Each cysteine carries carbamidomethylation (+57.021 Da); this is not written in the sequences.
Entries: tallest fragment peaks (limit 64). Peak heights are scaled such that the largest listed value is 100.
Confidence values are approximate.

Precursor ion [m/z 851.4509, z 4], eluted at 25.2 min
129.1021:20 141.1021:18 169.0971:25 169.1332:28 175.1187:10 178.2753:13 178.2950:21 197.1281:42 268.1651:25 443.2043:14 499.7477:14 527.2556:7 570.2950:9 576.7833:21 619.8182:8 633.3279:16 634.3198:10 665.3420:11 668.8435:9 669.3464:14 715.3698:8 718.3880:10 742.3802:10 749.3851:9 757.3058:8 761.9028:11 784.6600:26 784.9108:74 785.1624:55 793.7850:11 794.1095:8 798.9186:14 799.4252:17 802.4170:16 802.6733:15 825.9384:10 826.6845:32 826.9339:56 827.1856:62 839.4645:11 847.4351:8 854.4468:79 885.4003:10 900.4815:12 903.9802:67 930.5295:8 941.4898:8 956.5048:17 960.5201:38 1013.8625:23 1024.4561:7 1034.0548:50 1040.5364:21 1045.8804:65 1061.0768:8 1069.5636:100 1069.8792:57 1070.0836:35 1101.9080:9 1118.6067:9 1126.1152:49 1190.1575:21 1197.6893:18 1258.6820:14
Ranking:
1. VPAPCQYAHKLAFLVGQSIHREPNLSLSNR: almost certain
Molecular formula: C151H240N46O42S
Intensity explained: 76%
Bonds covered: 16 of 29
Source protein: Piwi-like protein 1 (Piwil1, Q9JMB7)
Location: 829-858
Fragment ions: {"141.1021": "int PA-CO", "169.0971": "int PA", "169.1332": "a2", "175.1187": "y1", "197.1281": "b2", "268.1651": "b3", "576.7833": "b10++", "633.3279": "b11++", "668.8435": "b12++", "669.3464": "b12++ M+1", "718.3880": "y12++", "742.3802": "b13++", "757.3058": "int PCQYAH", "761.9028": "y13++", "784.6600": "y27++++", "784.9108": "y27++++ M+1", "785.1624": "y27++++ M+2", "793.7850": "y21+++", "798.9186": "b14++", "799.4252": "b14++ M+1", "802.4170": "y28++++", "802.6733": "y28++++ M+1", "825.9384": "y14++", "826.6845": "y29++++", "826.9339": "y29++++ M+1", "827.1856": "y29++++ M+2", "839.4645": "y22+++", "854.4468": "y15++", "900.4815": "y8", "903.9802": "y16++", "960.5201": "y17++", "1024.4561": "b9", "1034.0548": "y18++", "1045.8804": "y27+++", "1069.5636": "y19++", "1101.9080": "y29+++", "1126.1152": "y20++", "1190.1575": "y21++", "1258.6820": "y22++"}

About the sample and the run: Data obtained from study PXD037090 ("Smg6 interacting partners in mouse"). Organism of origin: Mus musculus. Recorded for this sample: material: chromatoid body from testis; genotype: control (Smg6 floxed, Ngn3-Cre negative); extract: DDX4 immunoprecipitation (chromatoid body isolation). Peptides were generated by digestion with trypsin. Fragmentation: HCD; instrument: LTQ Orbitrap Elite.